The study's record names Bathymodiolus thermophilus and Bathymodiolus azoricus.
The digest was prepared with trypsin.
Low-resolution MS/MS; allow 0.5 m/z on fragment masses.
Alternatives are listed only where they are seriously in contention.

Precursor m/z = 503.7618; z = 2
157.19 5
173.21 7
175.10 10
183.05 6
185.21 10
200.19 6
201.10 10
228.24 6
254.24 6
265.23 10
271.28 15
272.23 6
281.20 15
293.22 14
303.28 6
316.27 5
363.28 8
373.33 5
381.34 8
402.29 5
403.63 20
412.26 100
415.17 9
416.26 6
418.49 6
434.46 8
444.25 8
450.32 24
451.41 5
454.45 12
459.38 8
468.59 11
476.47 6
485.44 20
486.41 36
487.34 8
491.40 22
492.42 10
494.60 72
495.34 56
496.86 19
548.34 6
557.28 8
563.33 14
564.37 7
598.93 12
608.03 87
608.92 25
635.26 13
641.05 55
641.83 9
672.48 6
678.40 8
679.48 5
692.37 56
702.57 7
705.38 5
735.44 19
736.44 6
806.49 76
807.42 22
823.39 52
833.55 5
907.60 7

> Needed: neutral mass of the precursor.
Using (m/z − 1.00728) × 2, the mass is 1005.509 Da.

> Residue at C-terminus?
The residue is arginine (R).

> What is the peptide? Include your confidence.
VTAGDLSSTR
Estimated probability: 0.99

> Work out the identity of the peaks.
m/z 806.49: y8
m/z 494.60: precursor-H2O++
m/z 450.32: y4
m/z 807.42: y8 13C
m/z 735.44: y7
m/z 563.33: y5
m/z 454.45: y9++
m/z 175.10: y1
m/z 201.10: b2
m/z 444.25: b5
m/z 678.40: y6
m/z 363.28: y3
m/z 557.28: b6
m/z 173.21: a2
m/z 564.37: y5 13C
m/z 907.60: y9
m/z 183.05: b2-H2O
m/z 736.44: y7 13C
m/z 254.24: b3-H2O
m/z 451.41: y4 13C
m/z 157.19: y1-H2O

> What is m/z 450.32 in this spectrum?
m/z 450.32 is due to y4, that is, the last 4 residues (SSTR), charge 1+.

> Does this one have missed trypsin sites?
None were missed.

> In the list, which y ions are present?
y1, y3, y4, y5, y6, y7, y8 and y9.